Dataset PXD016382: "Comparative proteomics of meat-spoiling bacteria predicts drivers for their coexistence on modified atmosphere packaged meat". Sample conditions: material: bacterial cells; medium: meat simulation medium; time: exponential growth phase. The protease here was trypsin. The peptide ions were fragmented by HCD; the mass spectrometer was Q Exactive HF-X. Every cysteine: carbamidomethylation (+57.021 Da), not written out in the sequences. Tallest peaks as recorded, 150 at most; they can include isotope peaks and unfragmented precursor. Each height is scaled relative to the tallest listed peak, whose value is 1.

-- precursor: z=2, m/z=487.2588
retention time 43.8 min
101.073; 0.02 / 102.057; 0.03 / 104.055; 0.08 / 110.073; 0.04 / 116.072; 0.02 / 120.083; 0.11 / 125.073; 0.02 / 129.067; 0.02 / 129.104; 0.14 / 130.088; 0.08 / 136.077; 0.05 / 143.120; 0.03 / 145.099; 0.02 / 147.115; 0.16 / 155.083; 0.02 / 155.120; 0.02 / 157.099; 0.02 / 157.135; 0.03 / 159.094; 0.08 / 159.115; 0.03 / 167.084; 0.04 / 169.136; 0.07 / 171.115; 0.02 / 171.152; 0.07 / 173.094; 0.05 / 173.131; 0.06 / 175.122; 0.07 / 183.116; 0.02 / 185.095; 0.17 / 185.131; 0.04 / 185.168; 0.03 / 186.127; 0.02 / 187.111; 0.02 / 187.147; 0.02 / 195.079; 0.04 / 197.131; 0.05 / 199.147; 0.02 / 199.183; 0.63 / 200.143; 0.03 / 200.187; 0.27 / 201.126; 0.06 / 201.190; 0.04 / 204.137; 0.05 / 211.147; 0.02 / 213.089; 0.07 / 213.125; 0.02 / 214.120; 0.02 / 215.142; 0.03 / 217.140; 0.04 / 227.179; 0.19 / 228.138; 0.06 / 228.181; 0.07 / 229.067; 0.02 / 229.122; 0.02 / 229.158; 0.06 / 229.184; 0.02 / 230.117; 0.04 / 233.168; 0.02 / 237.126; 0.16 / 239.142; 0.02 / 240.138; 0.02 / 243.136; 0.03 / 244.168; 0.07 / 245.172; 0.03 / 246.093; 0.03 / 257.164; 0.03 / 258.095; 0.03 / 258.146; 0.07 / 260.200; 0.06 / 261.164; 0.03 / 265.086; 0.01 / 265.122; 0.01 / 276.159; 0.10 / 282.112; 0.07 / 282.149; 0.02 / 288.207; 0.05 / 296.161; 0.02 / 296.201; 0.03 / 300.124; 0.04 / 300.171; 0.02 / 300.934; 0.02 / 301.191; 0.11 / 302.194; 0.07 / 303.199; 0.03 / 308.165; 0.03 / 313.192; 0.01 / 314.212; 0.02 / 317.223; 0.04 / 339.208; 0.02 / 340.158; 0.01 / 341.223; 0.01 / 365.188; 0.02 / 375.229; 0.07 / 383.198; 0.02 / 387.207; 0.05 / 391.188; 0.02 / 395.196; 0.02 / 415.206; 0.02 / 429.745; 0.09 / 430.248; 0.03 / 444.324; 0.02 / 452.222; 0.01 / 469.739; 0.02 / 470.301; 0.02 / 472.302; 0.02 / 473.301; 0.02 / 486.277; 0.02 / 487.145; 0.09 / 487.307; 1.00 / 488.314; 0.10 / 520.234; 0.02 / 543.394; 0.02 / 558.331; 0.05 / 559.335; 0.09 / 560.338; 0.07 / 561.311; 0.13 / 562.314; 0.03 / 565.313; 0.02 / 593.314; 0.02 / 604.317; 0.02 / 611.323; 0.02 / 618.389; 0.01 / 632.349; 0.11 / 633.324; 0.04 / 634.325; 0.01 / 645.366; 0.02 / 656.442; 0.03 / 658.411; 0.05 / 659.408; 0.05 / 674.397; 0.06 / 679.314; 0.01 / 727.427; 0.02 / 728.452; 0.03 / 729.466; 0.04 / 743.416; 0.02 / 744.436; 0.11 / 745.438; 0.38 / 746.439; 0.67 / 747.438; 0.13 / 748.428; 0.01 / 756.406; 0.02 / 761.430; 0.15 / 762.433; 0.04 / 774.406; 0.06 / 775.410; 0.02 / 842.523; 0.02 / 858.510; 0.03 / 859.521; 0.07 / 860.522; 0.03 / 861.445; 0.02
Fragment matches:
102.057	imm. E
129.104	y(1)-H2O
130.088	y(1)-NH3
147.115	y(1)
159.094	imm. W
185.095	a(2)
195.079	b(2)-H2O
213.089	b(2)
258.146	y(2)-H2O
276.159	y(2)
282.112	b(3)-H2O
300.124	b(3)
375.229	y(3)
387.207	int SIW
395.196	b(4)-H2O
415.206	int WVE
429.745	y(7)++
430.248	y(7)++ 13C
486.277	int SIWV
561.311	y(4)
562.314	y(4) 13C
674.397	y(5)
743.416	y(6)-H2O
761.430	y(6)
762.433	y(6) 13C
Top candidate: DPSIWVEK
Probability: 99%
Molecular formula: C45H68N10O14
Mass error: +11.7 ppm
Intensity explained: 19%
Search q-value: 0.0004
Protein match: DUF5808 domain-containing protein (RAK27_05885, A0AAW9JXG0)
Species: Carnobacterium maltaromaticum
Neutral mass: 972.503 Da
Residues the ladder does not order: none
Further peaks fit a co-eluting peptide: LISVSGIGPK/2 at m/z 485.81, with b(2) 227.179, y(2) 244.168, y(3) 301.191, b(3) 314.212, y(6) 558.331, y(8) 744.436